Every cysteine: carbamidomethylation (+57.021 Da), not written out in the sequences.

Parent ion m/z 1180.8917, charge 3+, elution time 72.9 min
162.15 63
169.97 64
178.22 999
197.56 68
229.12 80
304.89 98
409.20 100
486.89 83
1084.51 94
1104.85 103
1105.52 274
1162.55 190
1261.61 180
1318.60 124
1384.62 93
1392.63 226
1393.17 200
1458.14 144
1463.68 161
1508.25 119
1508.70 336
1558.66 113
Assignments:
- 1105.52: y8
- 1162.55: y9 +G
- 1261.61: y10 +V
- 1463.68: y12 +SD
- 1104.85: y28³⁺
- 229.12: b2 +ID
- 409.20: b4-H2O
- 1318.60: b24-NH3²⁺
Assignment: IDPTVTMMQVEEKPDVTYSDVGGCK[+114.0429]EQIEK
Posterior probability: 60%
Also possible: none of these (prob. 40%)
Neutral mass: 3539.653 Da

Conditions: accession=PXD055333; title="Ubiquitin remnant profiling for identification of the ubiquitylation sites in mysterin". The sample derives from Homo sapiens. Sample details: strain: HEK293T; material: cells; genotype: mysterin RING finger mutant (H4014N) overexpression; extract: K-ε-GG ubiquitin remnant peptide enrichment. Peptides were produced with trypsin as the protease. Peptides were fragmented with HCD and the spectra were recorded on Orbitrap Fusion Lumos.